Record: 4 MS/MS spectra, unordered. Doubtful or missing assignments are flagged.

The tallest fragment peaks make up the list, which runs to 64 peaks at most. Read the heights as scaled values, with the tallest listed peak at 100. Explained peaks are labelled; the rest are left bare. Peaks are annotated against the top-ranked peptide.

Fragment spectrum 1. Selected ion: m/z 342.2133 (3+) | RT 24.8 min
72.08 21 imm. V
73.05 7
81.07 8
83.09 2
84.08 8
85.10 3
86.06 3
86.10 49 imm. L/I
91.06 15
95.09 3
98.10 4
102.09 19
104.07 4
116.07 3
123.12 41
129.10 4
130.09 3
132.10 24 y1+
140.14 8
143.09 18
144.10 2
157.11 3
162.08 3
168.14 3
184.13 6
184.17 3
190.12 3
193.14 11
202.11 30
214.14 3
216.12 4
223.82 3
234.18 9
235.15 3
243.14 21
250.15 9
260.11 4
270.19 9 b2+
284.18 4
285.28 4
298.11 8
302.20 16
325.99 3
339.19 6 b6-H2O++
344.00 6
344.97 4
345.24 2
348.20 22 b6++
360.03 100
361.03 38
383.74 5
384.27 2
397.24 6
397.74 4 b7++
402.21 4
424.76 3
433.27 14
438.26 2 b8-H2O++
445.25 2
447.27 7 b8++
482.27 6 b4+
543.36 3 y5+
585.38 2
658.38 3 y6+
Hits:
#1 RLPDGRVVL (prob. 0.99)

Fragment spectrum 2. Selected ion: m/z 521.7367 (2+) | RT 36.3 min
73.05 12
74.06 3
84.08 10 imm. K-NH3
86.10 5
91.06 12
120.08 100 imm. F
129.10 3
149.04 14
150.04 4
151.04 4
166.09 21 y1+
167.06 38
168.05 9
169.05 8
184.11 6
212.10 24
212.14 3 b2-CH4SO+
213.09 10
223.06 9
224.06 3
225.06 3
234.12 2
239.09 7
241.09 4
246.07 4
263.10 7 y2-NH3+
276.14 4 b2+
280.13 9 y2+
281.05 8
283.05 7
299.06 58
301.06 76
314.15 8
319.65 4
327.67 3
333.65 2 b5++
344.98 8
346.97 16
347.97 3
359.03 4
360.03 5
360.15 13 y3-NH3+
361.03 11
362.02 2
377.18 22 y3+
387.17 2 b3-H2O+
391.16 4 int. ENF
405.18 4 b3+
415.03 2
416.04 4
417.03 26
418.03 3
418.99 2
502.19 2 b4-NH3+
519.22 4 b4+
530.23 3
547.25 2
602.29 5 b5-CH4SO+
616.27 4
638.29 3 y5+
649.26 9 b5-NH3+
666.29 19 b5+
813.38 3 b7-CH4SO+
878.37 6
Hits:
#1 M(+15.99)KENFPNF (prob. 0.99)

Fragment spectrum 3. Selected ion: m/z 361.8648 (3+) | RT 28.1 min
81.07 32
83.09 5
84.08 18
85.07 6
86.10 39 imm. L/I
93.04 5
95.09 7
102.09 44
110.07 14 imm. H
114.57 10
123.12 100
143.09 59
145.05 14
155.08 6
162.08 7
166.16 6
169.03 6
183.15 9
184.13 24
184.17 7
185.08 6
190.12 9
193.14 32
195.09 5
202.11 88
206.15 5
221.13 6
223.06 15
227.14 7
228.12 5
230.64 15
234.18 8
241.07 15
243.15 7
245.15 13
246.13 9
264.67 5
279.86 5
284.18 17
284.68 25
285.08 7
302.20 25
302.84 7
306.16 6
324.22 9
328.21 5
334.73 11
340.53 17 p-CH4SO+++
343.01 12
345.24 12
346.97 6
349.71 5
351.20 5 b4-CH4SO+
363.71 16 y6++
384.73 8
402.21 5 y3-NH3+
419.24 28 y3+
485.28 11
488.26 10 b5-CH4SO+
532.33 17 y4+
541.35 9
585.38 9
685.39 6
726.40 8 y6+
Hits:
#1 M(+15.99)PLGHIMRL (prob. 0.90)

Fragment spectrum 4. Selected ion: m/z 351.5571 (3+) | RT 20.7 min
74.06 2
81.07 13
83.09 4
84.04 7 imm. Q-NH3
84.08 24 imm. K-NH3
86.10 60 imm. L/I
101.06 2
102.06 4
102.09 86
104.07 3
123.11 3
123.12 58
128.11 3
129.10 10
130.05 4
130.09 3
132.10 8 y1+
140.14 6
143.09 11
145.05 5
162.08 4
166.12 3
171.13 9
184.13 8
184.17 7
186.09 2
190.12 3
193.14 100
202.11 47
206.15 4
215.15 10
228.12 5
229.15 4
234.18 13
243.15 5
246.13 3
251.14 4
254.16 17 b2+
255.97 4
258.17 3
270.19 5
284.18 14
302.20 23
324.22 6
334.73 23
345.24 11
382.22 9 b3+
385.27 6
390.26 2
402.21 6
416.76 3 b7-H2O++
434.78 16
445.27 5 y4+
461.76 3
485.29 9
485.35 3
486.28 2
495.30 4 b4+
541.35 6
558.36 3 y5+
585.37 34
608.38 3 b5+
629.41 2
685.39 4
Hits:
#1 RPQLLKNAL (prob. 0.70)

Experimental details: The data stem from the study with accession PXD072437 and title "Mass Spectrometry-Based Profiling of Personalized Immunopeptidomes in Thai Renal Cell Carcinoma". This one is from Homo sapiens. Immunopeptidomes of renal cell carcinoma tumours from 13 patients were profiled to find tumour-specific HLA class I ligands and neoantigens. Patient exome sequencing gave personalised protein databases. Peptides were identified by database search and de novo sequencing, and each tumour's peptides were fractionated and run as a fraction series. Measurement was carried out with no protease digestion. MS instrument: Q Exactive HF.